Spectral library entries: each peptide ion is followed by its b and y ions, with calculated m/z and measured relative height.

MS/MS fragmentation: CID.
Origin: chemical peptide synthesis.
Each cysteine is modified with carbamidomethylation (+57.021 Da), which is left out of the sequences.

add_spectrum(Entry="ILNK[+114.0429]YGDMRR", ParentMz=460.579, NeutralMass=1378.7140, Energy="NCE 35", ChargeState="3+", mz_array=[175.119, 227.175, 231.634, 399.190, 520.259, 577.287, 583.356, 633.822, 634.309, 918.468], intensity_array=[1, 5, 12, 4, 5, 100, 1, 26, 16, 2], label=["y1", "b2", "y3 2+", "y6 2+", "y7 2+", "y4", "b4", "y9 2+", "y5", "b7"])

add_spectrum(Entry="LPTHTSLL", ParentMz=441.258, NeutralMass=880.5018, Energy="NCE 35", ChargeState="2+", mz_array=[132.102, 211.144, 245.186, 312.192, 319.169, 332.218, 336.190, 375.711, 384.716, 433.266, 449.251, 550.298, 570.325, 637.330, 671.372, 750.414, 768.425], intensity_array=[16, 5, 18, 6, 9, 5, 5, 78, 100, 60, 4, 7, 1, 35, 12, 92, 22], label=["y1", "b2", "y2", "b3", "b6 2+", "y3", "y6 2+", "b7 2+", "y7 2+", "y4", "b4", "b5", "y5", "b6", "y6", "b7", "y7"])

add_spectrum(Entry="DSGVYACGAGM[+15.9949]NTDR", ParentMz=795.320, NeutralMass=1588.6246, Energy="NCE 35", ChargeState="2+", mz_array=[260.088, 290.146, 359.156, 391.194, 499.195, 505.237, 522.219, 534.714, 593.257, 616.245, 652.272, 665.779, 694.290, 709.293, 737.806, 753.287, 780.331, 810.309, 837.352, 881.346, 938.367, 997.383, 1068.420, 1085.403, 1199.446, 1231.483, 1300.493, 1415.520], intensity_array=[5, 3, 17, 5, 8, 26, 22, 4, 36, 63, 14, 9, 27, 91, 9, 32, 21, 5, 77, 49, 8, 96, 100, 14, 5, 95, 5, 7], label=["b3", "y2", "b4", "y3", "y9 2+", "y4", "b5", "y10 2+", "b6", "y11 2+", "y5", "y12 2+", "y13 2+", "y6", "y14 2+", "b7", "y7", "b8", "y8", "b9", "b10", "y9", "y10", "b11", "b12", "y11", "b13", "b14"])

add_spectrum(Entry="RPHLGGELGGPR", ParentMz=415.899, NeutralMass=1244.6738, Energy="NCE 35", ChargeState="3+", mz_array=[175.119, 196.114, 250.153, 252.656, 254.161, 272.172, 281.166, 309.677, 329.193, 374.198, 386.215, 391.220, 428.238, 430.741, 459.251, 487.762, 496.767, 499.299, 504.304, 628.341, 685.363, 742.384, 747.390, 855.468], intensity_array=[1, 2, 3, 5, 51, 1, 3, 2, 6, 20, 33, 13, 3, 19, 6, 5, 100, 12, 3, 2, 3, 16, 6, 3], label=["y1", "b3 2+", "y5 2+", "b4 2+", "b2", "y2", "b5 2+", "b6 2+", "y3", "b7 2+", "y4", "b3", "y9 2+", "b8 2+", "b9 2+", "b10 2+", "y10 2+", "y5", "b4", "y6", "y7", "y8", "b7", "y9"])

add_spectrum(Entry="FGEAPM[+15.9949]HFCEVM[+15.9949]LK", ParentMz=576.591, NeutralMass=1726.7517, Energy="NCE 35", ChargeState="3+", mz_array=[205.097, 334.140, 405.177, 407.232, 467.200, 471.725, 506.301, 540.254, 547.215, 611.736, 613.772, 635.343, 662.298, 697.817, 762.338, 786.324, 791.330, 795.374, 942.442, 1079.501], intensity_array=[15, 14, 22, 1, 2, 4, 3, 5, 2, 1, 3, 3, 100, 63, 41, 2, 96, 5, 2, 2], label=["b2", "b3", "b4", "y3", "b8 2+", "y7 2+", "y4", "y8 2+", "b9 2+", "b10 2+", "y9 2+", "y5", "y10 2+", "y11 2+", "y12 2+", "b7", "b13 2+", "y6", "y7", "y8"])

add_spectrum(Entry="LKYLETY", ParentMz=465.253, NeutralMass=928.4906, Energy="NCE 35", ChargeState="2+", mz_array=[182.081, 242.186, 283.129, 374.716, 405.250, 412.171, 518.334, 525.255, 647.376, 688.319, 748.424, 816.414], intensity_array=[64, 60, 56, 7, 11, 50, 79, 5, 52, 100, 77, 13], label=["y1", "b2", "y2", "b6 2+", "b3", "y3", "b4", "y4", "b5", "y5", "b6", "y6"])